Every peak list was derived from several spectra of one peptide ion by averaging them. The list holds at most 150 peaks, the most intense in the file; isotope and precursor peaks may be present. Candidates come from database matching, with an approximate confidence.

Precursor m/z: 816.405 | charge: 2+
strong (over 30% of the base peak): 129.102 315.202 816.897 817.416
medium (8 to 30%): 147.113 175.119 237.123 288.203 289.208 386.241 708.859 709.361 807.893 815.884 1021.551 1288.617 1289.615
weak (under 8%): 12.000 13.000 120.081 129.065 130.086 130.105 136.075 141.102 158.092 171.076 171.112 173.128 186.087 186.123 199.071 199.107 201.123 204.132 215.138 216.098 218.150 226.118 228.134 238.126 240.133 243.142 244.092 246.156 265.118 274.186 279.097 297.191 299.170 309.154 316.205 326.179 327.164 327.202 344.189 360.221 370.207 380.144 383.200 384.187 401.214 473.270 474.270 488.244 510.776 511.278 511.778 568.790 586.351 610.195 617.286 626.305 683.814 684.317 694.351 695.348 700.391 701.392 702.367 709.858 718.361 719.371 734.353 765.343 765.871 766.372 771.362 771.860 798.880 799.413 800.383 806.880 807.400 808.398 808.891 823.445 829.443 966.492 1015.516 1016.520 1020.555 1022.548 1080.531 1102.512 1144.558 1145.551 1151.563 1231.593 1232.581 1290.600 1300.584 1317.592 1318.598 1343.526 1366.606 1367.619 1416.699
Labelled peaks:
129.102 → y_1-H2O
130.086 → y_1-NH3
130.105 → y_1-H2O 13C
147.113 → y_1
186.123 → int. KG
199.071 → b_2-NH3
201.123 → y_2-NH3
216.098 → b_2
218.150 → y_2
228.134 → int. NL
240.133 → int. APA
243.142 → int. NK
244.092 → int. EN
297.191 → y_3-H2O
315.202 → y_3
316.205 → y_3 13C
326.179 → b_3-H2O
327.164 → b_3-NH3
344.189 → b_3
383.200 → b_4-H2O
384.187 → b_4-NH3
386.241 → y_4
401.214 → b_4
473.270 → y_5
474.270 → y_5 13C
488.244 → b_5
586.351 → y_6
617.286 → b_6
700.391 → y_7
708.859 → y_13++
709.361 → y_13++ 13C
709.858 → y_13++ 13C2
734.353 → b_14-H2O++
765.871 → y_14++
766.372 → y_14++ 13C
807.400 → precursor-H2O++
807.893 → precursor-NH3++
808.398 → precursor-NH3++ 13C
808.891 → precursor-NH3++ 13C2
829.443 → y_8
1015.516 → y_9
1016.520 → y_9 13C
1144.558 → y_10
1145.551 → y_10 13C
1231.593 → y_11
1232.581 → y_11 13C
1288.617 → y_12
1289.615 → a_12
1290.600 → a_12 13C
1300.584 → b_12-NH3
1317.592 → b_12
1318.598 → b_12 13C
1416.699 → y_13
Shortlist:
  TNKGSEWENLSAPAK [99%]
Molecular formula: C70H110N20O25
Calculated monoisotopic mass: 1630.7951 Da
Cleavages seen: 14 of 14
Species: Escherichia coli

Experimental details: Taxon: Escherichia coli. The data were collected using HCD fragmentation.